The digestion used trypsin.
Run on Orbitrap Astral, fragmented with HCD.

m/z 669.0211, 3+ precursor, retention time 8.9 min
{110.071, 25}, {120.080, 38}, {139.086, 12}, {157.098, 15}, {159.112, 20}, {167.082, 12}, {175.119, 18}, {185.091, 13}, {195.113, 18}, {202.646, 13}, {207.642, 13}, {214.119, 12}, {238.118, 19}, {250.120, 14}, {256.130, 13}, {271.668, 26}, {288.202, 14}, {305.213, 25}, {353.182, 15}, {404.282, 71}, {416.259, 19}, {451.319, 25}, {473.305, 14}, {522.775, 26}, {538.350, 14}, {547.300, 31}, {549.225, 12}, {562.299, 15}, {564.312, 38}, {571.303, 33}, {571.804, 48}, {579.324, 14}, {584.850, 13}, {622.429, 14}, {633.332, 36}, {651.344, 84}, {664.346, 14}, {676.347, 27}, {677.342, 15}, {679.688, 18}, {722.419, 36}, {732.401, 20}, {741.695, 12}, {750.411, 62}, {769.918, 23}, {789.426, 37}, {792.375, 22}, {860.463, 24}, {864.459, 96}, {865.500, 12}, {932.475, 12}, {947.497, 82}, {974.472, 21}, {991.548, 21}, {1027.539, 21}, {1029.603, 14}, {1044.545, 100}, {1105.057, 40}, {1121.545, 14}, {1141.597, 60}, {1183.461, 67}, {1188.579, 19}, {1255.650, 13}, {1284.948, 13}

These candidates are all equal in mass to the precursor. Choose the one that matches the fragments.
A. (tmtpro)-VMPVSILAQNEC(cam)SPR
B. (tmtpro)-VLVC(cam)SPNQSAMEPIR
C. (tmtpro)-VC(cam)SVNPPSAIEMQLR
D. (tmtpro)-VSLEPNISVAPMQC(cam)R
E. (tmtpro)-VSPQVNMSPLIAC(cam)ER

Answer: C, (tmtpro)-VC(cam)SVNPPSAIEMQLR. b and y ions with a match: 2 for A, 3 for B, 18 for C, 2 for D and 2 for E.

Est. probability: 99%
Peak annotations:
int PS-CO	157.098
int PS-H2O	167.082
y1	175.119
int PS	185.091
int PP	195.113
int VN	214.119
int PSA-H2O	238.118
int PSA	256.130
y2	288.202
whole tag	305.213
int PPSA	353.182
b1	404.282
y3	416.259
y9²⁺	522.775
y4	547.300
y10-H2O²⁺	562.299
b2	564.312
y10²⁺	571.303
b3-H2O	633.332
b3	651.344
y5	676.347
a4	722.419
b4-H2O	732.401
b4	750.411
y6	789.426
y14-H2O²⁺	792.375
y7	860.463
b5	864.459
y8	947.497
y9	1044.545
y10	1141.597
y11	1255.650